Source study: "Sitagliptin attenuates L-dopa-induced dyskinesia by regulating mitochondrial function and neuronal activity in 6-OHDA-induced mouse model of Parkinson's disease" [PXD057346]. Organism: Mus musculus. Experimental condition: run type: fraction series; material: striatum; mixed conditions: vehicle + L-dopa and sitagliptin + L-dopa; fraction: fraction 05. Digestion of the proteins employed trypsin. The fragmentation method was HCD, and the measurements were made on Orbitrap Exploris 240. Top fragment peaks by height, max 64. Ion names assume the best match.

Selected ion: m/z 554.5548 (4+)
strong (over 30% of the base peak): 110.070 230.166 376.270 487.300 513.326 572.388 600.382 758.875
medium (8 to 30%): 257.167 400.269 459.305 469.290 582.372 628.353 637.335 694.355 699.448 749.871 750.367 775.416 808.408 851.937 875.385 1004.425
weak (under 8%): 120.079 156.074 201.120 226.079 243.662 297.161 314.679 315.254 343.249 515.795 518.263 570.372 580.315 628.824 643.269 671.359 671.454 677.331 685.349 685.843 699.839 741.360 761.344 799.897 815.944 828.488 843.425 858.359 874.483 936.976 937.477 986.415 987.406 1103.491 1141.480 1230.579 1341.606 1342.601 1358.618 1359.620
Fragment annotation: 376.270 y1 +K[TMT6plex], 513.326 y2 +H, 257.167 y2 2+, 628.353 y3 +D, 314.679 y3 2+, 775.416 y4 +F, 874.483 y5 +V, 515.795 y6 2+ +R, 580.315 y7 2+ +E, 637.335 y8 2+ +N, 694.355 y9 2+ +N, 758.875 y10 2+ +E, 808.408 y11 2+ +V, 936.976 y14 2+ +GSL, 343.249 b1 +[TMT6plex]-L, 400.269 b2 +G, 487.300 b3 +S, 600.382 b4 +L, 699.448 b5 +V, 828.488 b6 +E, 671.359 b10 2+, 851.937 b13 2+ +VFD, 628.824 y8-NH3 2+, 685.349 y9-H2O 2+, 685.843 y9-NH3 2+, 749.871 y10-H2O 2+, 750.367 y10-NH3 2+, 799.897 y11-NH3 2+, 469.290 b3-H2O, 582.372 b4-H2O, 843.425 b13-NH3 2+, 315.254 a1, 459.305 a3, 572.388 a4, 671.454 a5, 201.120 internal SL, 518.263 internal RVFD, 110.070 immonium H, 120.079 immonium F, 230.166 tag ion, 937.477 y14 2+ iso1
Top hit: [TMT6plex]-LGSLVENNERVFDHK[TMT6plex]
ID confidence: 99%
Modifications: a TMT 6/10/11-plex tag on the N-terminus and a TMT 6/10/11-plex tag on K15
Calculated monoisotopic mass: 2214.2163 Da
Precursor mass error: -11.8 ppm
Explained intensity: 86%
Bonds covered: 14 of 14
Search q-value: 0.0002
Precursor neutral mass: 2214.190 Da
Order not shown by the fragments: none